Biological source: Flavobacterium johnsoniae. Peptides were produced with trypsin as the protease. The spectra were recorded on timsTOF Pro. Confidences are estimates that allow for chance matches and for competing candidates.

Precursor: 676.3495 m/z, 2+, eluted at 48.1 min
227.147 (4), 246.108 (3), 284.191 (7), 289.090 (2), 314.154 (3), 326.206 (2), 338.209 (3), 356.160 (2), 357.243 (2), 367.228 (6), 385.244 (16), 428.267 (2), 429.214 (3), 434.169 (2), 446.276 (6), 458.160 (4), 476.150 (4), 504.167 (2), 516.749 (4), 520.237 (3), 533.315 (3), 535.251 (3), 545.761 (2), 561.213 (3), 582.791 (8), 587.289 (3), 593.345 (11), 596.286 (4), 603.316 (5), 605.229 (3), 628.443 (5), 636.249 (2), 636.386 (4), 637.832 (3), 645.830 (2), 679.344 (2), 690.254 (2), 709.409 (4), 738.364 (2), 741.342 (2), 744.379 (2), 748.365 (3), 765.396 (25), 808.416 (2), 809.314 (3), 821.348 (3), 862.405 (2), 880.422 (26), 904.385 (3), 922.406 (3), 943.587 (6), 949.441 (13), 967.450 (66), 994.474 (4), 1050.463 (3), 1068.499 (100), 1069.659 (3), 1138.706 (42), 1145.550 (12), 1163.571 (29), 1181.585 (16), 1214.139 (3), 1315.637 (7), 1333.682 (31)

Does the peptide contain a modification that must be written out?
No modifications to list.

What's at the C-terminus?
That is lysine (K).

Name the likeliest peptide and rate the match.
GLLTSDGDFWLK
Probability correct: 99%
Other possibilities: none in contention

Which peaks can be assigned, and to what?
1068.499 [y9] | 967.450 [y8] | 1163.571 [y10-H2O] | 880.422 [y7] | 765.396 [y6] | 385.244 [b4] | 1181.585 [y10] | 949.441 [y8-H2O] | 593.345 [y4] | 446.276 [y3] | 748.365 [y6-NH3] | 428.267 [y3-H2O] | 741.342 [b8-H2O] | 862.405 [y7-H2O]

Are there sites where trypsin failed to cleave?
The peptide contains none.

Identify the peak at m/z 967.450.
mz=967.450; ion=y8; description=the last 8 residues (SDGDFWLK), charge 1+

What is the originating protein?
Cytochrome P450 (BKM63_09215, A0A1J7CTQ4), residues 91 to 102 (other genes whose proteins hold it: 1).

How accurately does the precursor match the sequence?
From the calculated m/z, 676.3483, an error of +1.8 ppm follows.